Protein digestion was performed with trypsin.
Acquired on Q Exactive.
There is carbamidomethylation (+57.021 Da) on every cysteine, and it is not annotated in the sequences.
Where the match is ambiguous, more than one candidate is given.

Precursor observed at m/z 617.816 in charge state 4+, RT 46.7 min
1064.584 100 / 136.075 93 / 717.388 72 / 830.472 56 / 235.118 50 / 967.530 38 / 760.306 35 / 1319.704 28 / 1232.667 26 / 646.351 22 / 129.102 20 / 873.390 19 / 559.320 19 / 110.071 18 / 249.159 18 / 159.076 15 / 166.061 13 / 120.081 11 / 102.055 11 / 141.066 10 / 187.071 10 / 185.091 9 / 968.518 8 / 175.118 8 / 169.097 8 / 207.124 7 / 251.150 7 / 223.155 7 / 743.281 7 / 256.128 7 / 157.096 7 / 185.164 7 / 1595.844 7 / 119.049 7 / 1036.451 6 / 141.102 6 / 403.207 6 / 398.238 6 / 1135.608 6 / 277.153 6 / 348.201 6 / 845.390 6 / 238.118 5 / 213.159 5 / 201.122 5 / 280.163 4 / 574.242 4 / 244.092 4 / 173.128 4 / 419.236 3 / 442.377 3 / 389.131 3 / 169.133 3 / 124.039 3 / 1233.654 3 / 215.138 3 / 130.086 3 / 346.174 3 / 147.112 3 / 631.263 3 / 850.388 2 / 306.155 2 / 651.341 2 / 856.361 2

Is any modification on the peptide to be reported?
The answer is no.

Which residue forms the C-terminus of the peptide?
The residue is arginine (R).

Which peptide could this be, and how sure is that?
GESDKNEIYLSPAPHIASPVTSR (99%)

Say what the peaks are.
- imm E, 102.06
- imm H, 110.07
- imm Y, 136.08
- int(PA-CO), 141.10
- int(SP-CO), 157.10
- a2, 159.08
- int(PA), 169.10
- int(LS-CO), 173.13
- y1, 175.12
- int(SP), 185.09
- b2, 187.07
- int(LS), 201.12
- int(PH-CO), 207.12
- int(HI-CO), 223.16
- int(PH), 235.12
- int(SPA-H2O), 238.12
- int(NE), 244.09
- int(IY-CO), 249.16
- int(HI), 251.15
- int(SPA), 256.13
- int(IY), 277.15
- y5^2, 280.16
- int(APH), 306.16
- y3-NH3, 346.17
- int(PHI), 348.20
- b4, 389.13
- int(PAPH), 403.21
- int(APHI), 419.24
- y5, 559.32
- b6, 631.26
- y6, 646.35
- y18^3, 651.34
- y7, 717.39
- b7-NH3, 743.28
- b7, 760.31
- y8, 830.47
- b8-NH3, 856.36
- b8, 873.39
- y9, 967.53
- b9, 1036.45
- y10, 1064.58
- y11, 1135.61
- y12, 1232.67
- y13, 1319.70
- y15, 1595.84